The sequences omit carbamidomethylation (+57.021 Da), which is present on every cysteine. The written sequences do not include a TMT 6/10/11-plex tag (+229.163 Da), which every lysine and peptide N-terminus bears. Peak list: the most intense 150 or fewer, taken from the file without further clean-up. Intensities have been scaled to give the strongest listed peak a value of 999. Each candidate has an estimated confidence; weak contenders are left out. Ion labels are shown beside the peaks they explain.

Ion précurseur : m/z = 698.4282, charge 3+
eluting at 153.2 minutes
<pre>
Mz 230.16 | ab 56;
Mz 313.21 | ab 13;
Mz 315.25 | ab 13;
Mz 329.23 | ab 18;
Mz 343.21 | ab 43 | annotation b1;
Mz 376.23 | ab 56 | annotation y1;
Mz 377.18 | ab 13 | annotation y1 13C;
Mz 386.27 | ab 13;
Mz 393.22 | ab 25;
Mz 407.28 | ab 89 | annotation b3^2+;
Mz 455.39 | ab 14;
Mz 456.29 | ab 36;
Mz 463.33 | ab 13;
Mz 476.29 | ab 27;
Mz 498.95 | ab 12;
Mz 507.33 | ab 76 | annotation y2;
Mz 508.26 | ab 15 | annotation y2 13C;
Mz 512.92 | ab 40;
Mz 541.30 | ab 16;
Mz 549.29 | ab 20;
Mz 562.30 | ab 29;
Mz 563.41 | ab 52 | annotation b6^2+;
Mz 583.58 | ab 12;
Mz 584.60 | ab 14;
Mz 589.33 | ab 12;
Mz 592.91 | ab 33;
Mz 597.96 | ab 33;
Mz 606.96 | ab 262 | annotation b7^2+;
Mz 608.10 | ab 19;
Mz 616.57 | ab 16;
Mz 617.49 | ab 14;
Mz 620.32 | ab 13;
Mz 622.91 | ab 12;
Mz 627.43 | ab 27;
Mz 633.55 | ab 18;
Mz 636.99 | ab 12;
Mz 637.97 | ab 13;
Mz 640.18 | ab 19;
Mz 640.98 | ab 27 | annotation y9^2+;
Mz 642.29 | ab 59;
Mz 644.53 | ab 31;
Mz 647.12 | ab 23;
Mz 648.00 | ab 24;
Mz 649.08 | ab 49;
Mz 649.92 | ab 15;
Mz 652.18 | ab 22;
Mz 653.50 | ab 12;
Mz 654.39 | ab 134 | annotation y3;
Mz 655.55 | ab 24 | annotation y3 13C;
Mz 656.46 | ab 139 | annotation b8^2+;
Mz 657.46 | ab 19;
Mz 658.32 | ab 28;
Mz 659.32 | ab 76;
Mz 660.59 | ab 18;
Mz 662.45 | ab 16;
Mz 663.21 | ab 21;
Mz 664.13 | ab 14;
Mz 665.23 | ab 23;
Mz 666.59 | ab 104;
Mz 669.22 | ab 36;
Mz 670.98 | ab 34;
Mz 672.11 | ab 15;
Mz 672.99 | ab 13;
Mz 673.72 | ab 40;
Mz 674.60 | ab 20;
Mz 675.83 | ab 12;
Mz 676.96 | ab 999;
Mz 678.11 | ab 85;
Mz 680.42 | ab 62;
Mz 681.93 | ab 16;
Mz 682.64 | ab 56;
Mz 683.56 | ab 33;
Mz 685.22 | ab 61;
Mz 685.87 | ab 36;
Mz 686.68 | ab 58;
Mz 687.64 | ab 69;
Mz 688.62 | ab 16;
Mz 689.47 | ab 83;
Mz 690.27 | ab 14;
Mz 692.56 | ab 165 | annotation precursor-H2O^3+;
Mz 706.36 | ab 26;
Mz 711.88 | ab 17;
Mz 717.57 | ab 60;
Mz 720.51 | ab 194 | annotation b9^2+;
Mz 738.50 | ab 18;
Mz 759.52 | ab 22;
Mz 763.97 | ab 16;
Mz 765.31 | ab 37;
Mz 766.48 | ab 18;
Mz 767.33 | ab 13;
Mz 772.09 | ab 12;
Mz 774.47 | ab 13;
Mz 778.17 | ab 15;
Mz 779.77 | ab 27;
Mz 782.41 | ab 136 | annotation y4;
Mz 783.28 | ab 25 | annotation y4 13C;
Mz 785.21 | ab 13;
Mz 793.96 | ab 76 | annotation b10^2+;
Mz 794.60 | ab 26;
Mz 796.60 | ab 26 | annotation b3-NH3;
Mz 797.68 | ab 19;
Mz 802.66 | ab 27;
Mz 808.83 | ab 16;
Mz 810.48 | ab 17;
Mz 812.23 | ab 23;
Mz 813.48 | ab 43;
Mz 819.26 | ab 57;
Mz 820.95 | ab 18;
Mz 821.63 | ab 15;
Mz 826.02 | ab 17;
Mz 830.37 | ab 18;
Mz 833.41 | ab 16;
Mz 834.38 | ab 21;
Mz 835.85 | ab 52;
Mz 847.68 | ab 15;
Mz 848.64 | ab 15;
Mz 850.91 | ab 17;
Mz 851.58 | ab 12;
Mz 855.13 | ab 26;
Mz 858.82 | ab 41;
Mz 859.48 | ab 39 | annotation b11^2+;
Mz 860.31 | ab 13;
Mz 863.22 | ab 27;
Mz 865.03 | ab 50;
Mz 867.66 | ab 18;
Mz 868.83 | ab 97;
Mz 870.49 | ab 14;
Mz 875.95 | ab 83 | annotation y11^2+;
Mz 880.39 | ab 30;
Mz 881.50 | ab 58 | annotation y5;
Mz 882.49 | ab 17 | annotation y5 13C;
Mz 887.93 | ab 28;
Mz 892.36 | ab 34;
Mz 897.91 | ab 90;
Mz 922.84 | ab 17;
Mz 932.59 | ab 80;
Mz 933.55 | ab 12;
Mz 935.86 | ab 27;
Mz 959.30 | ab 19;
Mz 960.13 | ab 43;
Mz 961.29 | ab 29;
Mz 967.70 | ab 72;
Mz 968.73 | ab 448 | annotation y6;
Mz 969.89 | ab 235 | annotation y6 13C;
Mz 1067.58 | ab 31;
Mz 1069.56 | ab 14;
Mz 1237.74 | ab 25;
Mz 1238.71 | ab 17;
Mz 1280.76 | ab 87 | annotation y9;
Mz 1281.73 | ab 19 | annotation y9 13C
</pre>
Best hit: LLKPNTSVQFMK
Reliability: almost certain, 99%
Competing matches: -
Modified residues: only the fixed ones
Calculated monoisotopic mass: 2092.2687 Da
Backbone bonds with an ion: 8 of 11
Taxon: Rattus norvegicus
Stretches of unproven order: L2-K3, P4-T6

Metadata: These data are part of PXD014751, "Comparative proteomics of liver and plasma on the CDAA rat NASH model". The analysed material came from Rattus norvegicus. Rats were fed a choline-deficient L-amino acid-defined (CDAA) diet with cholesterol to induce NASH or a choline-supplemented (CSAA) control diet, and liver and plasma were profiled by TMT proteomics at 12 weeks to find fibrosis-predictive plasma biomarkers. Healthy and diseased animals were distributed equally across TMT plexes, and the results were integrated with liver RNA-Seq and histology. The sample: strain: Han Wistar (RjHan:WI); time: 12 weeks on diet; diet: CDAA and CSAA animals mixed in one TMT plex. The peptides come from proteins digested with trypsin. Recorded with CID fragmentation (instrument: Orbitrap Fusion Lumos). Fragment tolerance: 0.5 m/z.